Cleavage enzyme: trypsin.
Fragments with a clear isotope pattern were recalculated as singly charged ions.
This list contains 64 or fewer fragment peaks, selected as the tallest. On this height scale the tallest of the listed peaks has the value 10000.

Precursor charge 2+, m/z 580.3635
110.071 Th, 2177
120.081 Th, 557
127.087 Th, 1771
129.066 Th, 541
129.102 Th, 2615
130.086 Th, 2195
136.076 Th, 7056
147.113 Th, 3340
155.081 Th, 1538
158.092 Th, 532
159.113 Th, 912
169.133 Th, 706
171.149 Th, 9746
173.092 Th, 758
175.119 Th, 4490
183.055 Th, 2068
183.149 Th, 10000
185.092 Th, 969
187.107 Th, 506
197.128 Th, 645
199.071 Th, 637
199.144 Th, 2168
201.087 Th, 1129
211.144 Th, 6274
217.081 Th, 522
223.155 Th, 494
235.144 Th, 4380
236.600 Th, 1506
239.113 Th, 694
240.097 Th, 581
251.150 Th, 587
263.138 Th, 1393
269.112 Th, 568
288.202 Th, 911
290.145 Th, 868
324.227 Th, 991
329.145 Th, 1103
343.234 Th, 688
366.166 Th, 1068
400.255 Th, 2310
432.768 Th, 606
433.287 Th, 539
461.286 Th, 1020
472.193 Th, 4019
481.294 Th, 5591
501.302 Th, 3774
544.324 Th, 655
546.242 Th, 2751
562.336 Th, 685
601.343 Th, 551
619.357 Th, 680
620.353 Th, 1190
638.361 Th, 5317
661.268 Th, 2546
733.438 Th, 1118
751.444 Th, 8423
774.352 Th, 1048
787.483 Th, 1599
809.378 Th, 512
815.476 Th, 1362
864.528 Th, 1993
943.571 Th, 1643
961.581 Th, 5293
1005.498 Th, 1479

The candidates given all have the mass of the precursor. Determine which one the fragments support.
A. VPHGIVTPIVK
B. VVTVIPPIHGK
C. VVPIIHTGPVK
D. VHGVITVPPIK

Answer: C

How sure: 0.99
Fragment matches:
| m/z | ion |
|---|---|
| 110.07 | immonium H |
| 127.09 | internal GP-CO |
| 129.10 | y1-H2O |
| 130.09 | y1-NH3 |
| 147.11 | y1 |
| 155.08 | internal GP |
| 169.13 | internal VP-CO |
| 171.15 | a2 |
| 183.15 | internal PI-CO |
| 197.13 | internal VP |
| 199.14 | b2 |
| 211.14 | internal PI |
| 223.16 | internal IH-CO |
| 239.11 | internal HT |
| 251.15 | internal IH |
| 324.23 | internal PII |
| 343.23 | y3 |
| 400.26 | y4 |
| 432.77 | y8^2+ |
| 461.29 | internal PIIH |
| 481.29 | y9^2+ |
| 501.30 | y5 |
| 562.34 | internal PIIHT |
| 619.36 | internal PIIHTG |
| 620.35 | y6-H2O |
| 638.36 | y6 |
| 733.44 | y7-H2O |
| 751.44 | y7 |
| 864.53 | y8 |
| 943.57 | y9-H2O |
| 961.58 | y9 |